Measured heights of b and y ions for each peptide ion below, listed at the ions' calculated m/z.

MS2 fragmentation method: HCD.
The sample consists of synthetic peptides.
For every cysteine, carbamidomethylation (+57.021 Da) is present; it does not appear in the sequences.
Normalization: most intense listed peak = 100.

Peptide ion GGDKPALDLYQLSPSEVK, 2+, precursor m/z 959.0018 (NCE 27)
147.1128:6 y1
246.1812:9 y2
358.1721:16 b4
526.2620:7 b6
559.3086:34 y5
639.3461:18 b7
646.3406:18 y6
754.3730:8 b8
759.4247:14 y7
780.4194:15 y14²⁺
844.4669:18 y15²⁺
867.4570:9 b9
887.4833:9 y8
1030.5204:10 b10
1050.5466:18 y9
1158.5790:8 b11
1163.6306:16 y10
1271.6631:9 b12
1278.6576:29 y11
1358.6951:25 b13
1391.7417:10 y12
1462.7788:5 y13
1559.8315:100 y14
1671.8224:8 b16

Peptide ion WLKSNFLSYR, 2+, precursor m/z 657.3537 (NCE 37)
175.1190:14 y1
300.1707:5 b2
338.1823:5 y2
425.2143:12 y3
428.2656:1 b3
507.7720:19 y8²⁺
515.2977:2 b4
538.2984:14 y4
564.3140:2 y9²⁺
685.3668:14 y5
776.4090:1 b6
799.4097:25 y6
886.4418:100 y7
1014.5367:62 y8
1127.6207:13 y9

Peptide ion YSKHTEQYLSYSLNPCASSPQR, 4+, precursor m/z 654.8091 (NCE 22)
175.1190:2 y1
244.1348:2 y4²⁺
251.1026:1 b2
400.2303:9 y3
451.7111:100 y8²⁺
487.2623:6 y4
508.7325:7 y9²⁺
572.2739:3 b14³⁺
574.2944:16 y5
575.7800:3 b9²⁺
604.6248:2 b15³⁺
608.7906:2 y11²⁺
619.2960:5 b10²⁺
645.3315:20 y6
700.8277:4 b11²⁺
744.3437:18 b12²⁺
746.3468:2 b6
800.8857:14 b13²⁺
805.3621:8 y7
857.9072:63 b14²⁺
902.4149:24 y8
986.4489:4 b16²⁺
1016.4578:2 y9

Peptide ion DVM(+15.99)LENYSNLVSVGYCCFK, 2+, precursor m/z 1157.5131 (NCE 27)
147.1128:4 y1
362.1380:55 b3
454.2119:13 y3
475.2221:23 b4
604.2647:16 b5
614.2425:27 y4
718.3076:4 b6
777.3058:7 y5
834.3273:100 y6
881.3710:29 b7
933.3958:26 y7
1020.4277:100 y8
1119.4962:31 y9
1195.5299:24 b10
1346.6232:12 y11
1433.6552:16 y12

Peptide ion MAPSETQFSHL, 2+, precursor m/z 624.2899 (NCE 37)
132.1019:4 y1
203.0849:23 b2
269.1608:100 y2
356.1928:56 y3
503.2613:42 y4
523.2511:34 y9²⁺
631.3198:12 y5
732.3675:45 y6
861.4101:30 y7
948.4421:96 y8
1045.4949:28 y9
1116.5320:3 y10

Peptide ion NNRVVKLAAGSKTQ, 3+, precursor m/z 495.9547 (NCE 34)
147.0764:42 y1
193.1008:3 b3²⁺
229.0931:3 b2
242.6350:3 b4²⁺
248.1241:23 y2
292.1692:1 b5²⁺
296.1585:2 y6²⁺
331.6770:1 y7²⁺
376.2191:18 y3
385.1942:28 b3
388.2191:1 y8²⁺
412.7587:73 b7²⁺
448.2773:24 b8²⁺
452.2665:5 y9²⁺
463.2511:11 y4
483.7958:2 b9²⁺
484.2627:37 b4
501.8008:1 y10²⁺
512.3065:2 b10²⁺
520.2725:50 y5
555.8226:3 b11²⁺
583.3311:100 b5
591.3097:58 y6
619.8701:13 b12²⁺
662.3468:57 y7
670.3939:6 b13²⁺
711.4260:79 b6
775.4308:12 y8
824.5101:6 b7
895.5472:3 b8
903.5258:2 y9
966.5844:2 b9
1023.6058:2 b10
1110.6378:2 b11

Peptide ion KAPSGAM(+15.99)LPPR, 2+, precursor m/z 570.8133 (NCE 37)
175.1190:100 y1
200.1394:22 b2
272.1717:14 y2
369.2245:72 y3
471.2473:100 y9²⁺
482.3085:26 y4
629.3439:18 y5
700.3810:11 y6
757.4025:36 y7
844.4346:79 y8
941.4873:68 y9
1012.5244:23 y10

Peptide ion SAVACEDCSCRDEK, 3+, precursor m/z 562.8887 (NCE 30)
147.1128:7 y1
159.0764:23 b2
258.1448:18 b3
276.1554:13 y2
535.2055:3 y8²⁺
599.7268:5 y9²⁺
679.7421:41 y10²⁺
707.3141:3 y5
715.2607:100 y11²⁺
764.7949:44 y12²⁺
794.3461:3 y6
800.3134:5 y13²⁺
954.3768:3 y7
1069.4037:6 y8

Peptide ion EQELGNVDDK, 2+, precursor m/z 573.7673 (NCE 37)
147.1128:22 y1
258.1085:21 b2
262.1397:81 y2
377.1667:68 y3
380.6954:1 y7²⁺
387.1510:8 b3
476.2351:31 y4
500.2351:6 b4
509.2460:1 y9²⁺
590.2780:16 y5
647.2995:100 y6
760.3835:34 y7
770.3679:1 b7
889.4261:20 y8

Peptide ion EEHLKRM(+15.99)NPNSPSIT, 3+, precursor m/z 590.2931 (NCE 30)
120.0655:73 y1
233.1496:11 y2
259.0925:1 b2
320.1816:1 y3
396.1514:10 b3
417.2344:2 y4
504.2664:1 y5
509.2354:5 b4
527.7585:1 b8²⁺
576.2849:1 b9²⁺
630.8219:3 y11²⁺
633.3064:6 b10²⁺
637.3304:1 b5
676.8224:25 b11²⁺
687.3639:2 y12²⁺
715.3621:1 y7
725.3488:4 b12²⁺
768.8648:100 b13²⁺
825.4069:29 b14²⁺
1054.5099:2 b8
1265.6056:1 b10
1352.6376:1 b11

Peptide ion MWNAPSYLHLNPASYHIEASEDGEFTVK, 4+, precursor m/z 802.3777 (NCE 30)
147.1128:33 y1
246.1812:23 y2
318.1271:100 b2
347.2289:11 y3
432.1700:49 b3
494.2973:14 y4
503.2071:15 b4
680.3614:32 y6
731.3464:28 y13²⁺
812.8781:9 y14²⁺
856.3941:9 y15²⁺
902.1011:32 y24³⁺
940.4391:28 y17²⁺
963.7945:14 y26³⁺
997.4605:26 y18²⁺
998.4803:34 b17²⁺
1011.4630:42 y9
1020.7993:12 b27³⁺
1054.0026:12 y19²⁺
1082.5000:43 y10
1122.5320:31 y20²⁺
1211.5426:51 y11
1324.6267:14 y12

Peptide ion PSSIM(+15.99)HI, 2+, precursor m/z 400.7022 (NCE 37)
132.1019:3 y1
185.0921:15 b2
269.1608:100 y2
272.1241:9 b3
385.2082:6 b4
416.1962:18 y3
529.2803:2 y4
532.2436:2 b5
616.3123:3 y5
703.3444:4 y6

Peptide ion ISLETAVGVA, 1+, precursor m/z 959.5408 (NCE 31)
201.1234:100 b2
314.2074:15 b3
443.2500:42 b4
544.2977:23 b5
615.3348:87 b6
714.4033:14 b7
771.4247:32 b8

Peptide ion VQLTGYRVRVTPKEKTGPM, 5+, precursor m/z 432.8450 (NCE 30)
150.0583:19 y1
228.1343:27 b2
247.1111:41 y2
304.1326:10 y3
405.1802:6 y4
442.2660:2 b4
444.2364:6 y8²⁺
459.2638:4 b8²⁺
494.7602:2 y9²⁺
500.2889:19 y13³⁺
533.2752:15 y5
537.3143:3 b9²⁺
543.3141:6 b14³⁺
573.6505:22 y15³⁺
607.3331:100 y16³⁺
637.3724:8 b11²⁺
638.7021:19 b17³⁺
645.0278:22 y17³⁺
662.3178:28 y6
749.9297:3 y13²⁺
749.9463:3 b13²⁺
790.4128:4 y7
887.4655:2 y8